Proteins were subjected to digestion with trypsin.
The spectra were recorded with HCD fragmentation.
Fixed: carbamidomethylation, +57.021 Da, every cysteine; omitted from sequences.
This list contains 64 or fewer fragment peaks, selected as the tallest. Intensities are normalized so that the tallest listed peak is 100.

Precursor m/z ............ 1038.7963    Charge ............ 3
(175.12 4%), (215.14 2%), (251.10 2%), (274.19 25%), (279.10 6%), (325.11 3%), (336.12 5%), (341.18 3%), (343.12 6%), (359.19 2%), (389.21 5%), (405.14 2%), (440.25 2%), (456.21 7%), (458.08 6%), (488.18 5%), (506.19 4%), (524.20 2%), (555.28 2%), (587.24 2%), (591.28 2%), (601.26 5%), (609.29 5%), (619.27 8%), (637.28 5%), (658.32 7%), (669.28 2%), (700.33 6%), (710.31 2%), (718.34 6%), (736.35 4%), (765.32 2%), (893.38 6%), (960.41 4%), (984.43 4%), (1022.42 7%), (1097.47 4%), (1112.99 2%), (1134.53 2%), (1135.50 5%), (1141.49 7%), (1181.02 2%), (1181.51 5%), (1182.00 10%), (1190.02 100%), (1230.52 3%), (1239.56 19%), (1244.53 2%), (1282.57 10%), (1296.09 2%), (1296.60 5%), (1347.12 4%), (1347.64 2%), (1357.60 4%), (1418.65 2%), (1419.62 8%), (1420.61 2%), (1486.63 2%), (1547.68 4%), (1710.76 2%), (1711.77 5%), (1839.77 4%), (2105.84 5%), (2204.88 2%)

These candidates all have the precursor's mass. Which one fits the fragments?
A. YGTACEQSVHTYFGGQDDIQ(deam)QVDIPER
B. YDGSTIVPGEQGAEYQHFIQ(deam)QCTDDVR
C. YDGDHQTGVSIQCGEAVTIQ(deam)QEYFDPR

B, sequence YDGSTIVPGEQGAEYQHFIQ(deam)QCTDDVR.

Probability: 0.98
Identified fragments:
- 175.12: y1+
- 215.14: int. TI
- 251.10: a2+
- 274.19: y2+
- 279.10: b2+
- 336.12: b3+
- 359.19: int. GSTI
- 389.21: y3+
- 405.14: b4-H2O+
- 506.19: b5-H2O+
- 524.20: b5+
- 609.29: a6+
- 619.27: b6-H2O+
- 637.28: b6+
- 710.31: y11++
- 718.34: b7-H2O+
- 736.35: b7+
- 765.32: y6+
- 893.38: y7+
- 984.43: y16++
- 1022.42: y8+
- 1112.99: y18++
- 1135.50: y9+
- 1141.49: y19++
- 1181.02: y20-H2O++
- 1181.51: y20-NH3++
- 1190.02: y20++
- 1239.56: y21++
- 1282.57: y10+
- 1296.09: y22++
- 1296.60: y22++ M+1
- 1418.65: y25++
- 1419.62: y11+
- 1547.68: y12+
- 1710.76: y13+
- 1839.77: y14+